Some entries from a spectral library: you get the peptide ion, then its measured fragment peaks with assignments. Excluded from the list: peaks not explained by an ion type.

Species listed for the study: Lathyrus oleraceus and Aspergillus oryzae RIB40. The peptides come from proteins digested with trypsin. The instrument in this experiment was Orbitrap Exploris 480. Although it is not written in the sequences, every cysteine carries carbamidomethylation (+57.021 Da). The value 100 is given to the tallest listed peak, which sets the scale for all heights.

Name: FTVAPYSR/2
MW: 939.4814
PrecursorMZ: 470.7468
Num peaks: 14
120.081 100 imm(F)
136.076 8 imm(Y)
158.092 4 y1-NH3
175.119 27 y1
221.129 46 a2
231.113 36 b2-H2O
249.124 22 b2
261.637 20 y4++
330.181 20 b3-H2O
505.244 8 y4-NH3
522.267 51 y4
593.307 43 y5
692.375 38 y6
793.423 7 y7
Reliability: near certain, 99%

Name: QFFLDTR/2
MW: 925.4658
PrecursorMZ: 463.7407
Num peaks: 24
120.081 83 imm(F)
158.093 2 y1-NH3
175.120 8 y1
233.165 8 int FL-CO
248.139 15 a2
258.124 13 b2-H2O
259.108 3 b2-NH3
259.138 3 y2-NH3
261.161 3 int FL
276.135 4 b2
276.167 100 y2
326.180 3 y5++
374.170 2 y3-NH3
391.194 31 y3
405.192 7 b3-H2O
406.177 4 b3-NH3
423.201 2 b3
454.734 24 p-H2O++
486.269 2 y4-H2O
504.278 30 y4
518.278 4 b4-H2O
633.304 18 b5-H2O
651.348 52 y5
798.416 10 y6
Reliability: near certain, 99%

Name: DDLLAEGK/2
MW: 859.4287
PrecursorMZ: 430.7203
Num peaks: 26
129.102 22 y1-H2O
130.086 14 y1-NH3
147.113 19 y1
157.134 13 int LA-CO
159.077 9 int EG-CO
173.093 5 int AE-CO
185.129 17 int LA
186.124 11 y2-H2O
187.071 4 int EG
199.180 12 int LL-CO
201.087 5 int AE
201.123 10 int DL-CO
203.066 42 a2
204.134 69 y2
227.175 10 int LL
229.118 7 int DL
231.061 56 b2
315.167 25 y3-H2O
316.149 9 a3
333.178 33 y3
344.145 22 b3
386.201 4 y4-H2O
404.214 100 y4
499.286 5 y5-H2O
517.299 100 y5
630.385 54 y6
Reliability: near certain, 99%